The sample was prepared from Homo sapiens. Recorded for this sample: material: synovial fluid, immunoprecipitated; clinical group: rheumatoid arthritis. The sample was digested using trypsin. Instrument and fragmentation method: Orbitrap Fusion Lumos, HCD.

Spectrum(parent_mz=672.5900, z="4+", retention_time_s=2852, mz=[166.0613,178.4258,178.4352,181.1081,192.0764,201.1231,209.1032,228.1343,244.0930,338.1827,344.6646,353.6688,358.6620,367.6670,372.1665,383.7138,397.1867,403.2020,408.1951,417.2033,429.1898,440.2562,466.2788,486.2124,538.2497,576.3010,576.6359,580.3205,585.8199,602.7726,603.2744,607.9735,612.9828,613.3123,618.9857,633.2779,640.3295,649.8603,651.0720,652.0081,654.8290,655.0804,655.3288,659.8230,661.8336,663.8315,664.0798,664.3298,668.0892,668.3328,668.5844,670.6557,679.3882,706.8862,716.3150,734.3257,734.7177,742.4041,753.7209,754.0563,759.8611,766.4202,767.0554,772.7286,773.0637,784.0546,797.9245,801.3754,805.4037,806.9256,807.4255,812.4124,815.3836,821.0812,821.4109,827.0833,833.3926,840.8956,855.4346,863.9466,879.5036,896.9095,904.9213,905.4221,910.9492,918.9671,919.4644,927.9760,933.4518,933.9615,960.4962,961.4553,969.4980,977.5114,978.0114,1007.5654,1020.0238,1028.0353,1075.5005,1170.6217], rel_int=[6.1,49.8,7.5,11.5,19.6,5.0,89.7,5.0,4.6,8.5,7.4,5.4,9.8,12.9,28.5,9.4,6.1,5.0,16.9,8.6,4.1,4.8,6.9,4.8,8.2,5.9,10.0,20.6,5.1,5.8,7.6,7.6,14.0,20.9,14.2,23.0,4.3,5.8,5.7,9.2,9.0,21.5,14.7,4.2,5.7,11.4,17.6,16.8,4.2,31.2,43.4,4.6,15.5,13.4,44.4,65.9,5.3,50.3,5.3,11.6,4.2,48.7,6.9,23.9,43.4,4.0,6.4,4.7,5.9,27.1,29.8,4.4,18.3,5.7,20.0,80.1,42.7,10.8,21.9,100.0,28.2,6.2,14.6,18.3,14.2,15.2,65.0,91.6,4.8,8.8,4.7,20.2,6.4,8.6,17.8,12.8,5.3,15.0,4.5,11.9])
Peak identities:
y2	338.1827
y3	466.2788
y4	580.3205
y5	679.3882
y6	766.4202
y6^2+	383.7138
y7	879.5036
y7^2+	440.2562
y8	1007.5654
y9	1170.6217
y9^2+	585.8199
y10^2+	649.8603
y11^2+	706.8862
y12^2+	742.4041
y13^2+	806.9256
y14^2+	863.9466
y14^3+	576.3010
y15^2+	927.9760
y15^3+	618.9857
y16^2+	977.5114
y16^3+	652.0081
y17^2+	1028.0353
y18^3+	734.7177
y19^3+	753.7209
y20^3+	772.7286
y21^3+	827.0833
y22^4+	654.8290
b2	209.1032
b3	372.1665
b4	429.1898
b5	486.2124
b6	633.2779
b7	734.3257
b7^2+	367.6670
b8	833.3926
b8^2+	417.2033
b9	961.4553
b10	1075.5005
b10^2+	538.2497
b11^2+	602.7726
b15^2+	840.8956
b16^2+	904.9213
b21^3+	784.0546
y13-H2O^2+	797.9245
y14-NH3^2+	855.4346
y15-H2O^2+	918.9671
y15-NH3^2+	919.4644
b7-H2O	716.3150
b7-H2O^2+	358.6620
b8-H2O	815.3836
b8-H2O^2+	408.1951
a2	181.1081
a8	805.4037
a9	933.4518
precursor-H2O^4+	668.0892
precursor-NH3^4+	668.3328
int TV	201.1231
int VQ	228.1343
int NE	244.0930
y14^3+ isotope	576.6359
b11^2+ isotope	603.2744
y22^4+ isotope	655.0804
y22^4+ 2nd isotope	655.3288
precursor-NH3^4+ isotope	668.5844
y19^3+ isotope	754.0563
y20^3+ isotope	773.0637
y13^2+ isotope	807.4255
b16^2+ isotope	905.4221
y16^2+ isotope	978.0114
Sequences that fit:
1) AHYGGFTVQNEANKYQISVNKYR (prob. 99%)
Formula: C120H179N35O36
Protein match: Fibrinogen beta chain (FGB, P02675)
Organism: Homo sapiens
Residues the ladder does not order: Y22-R23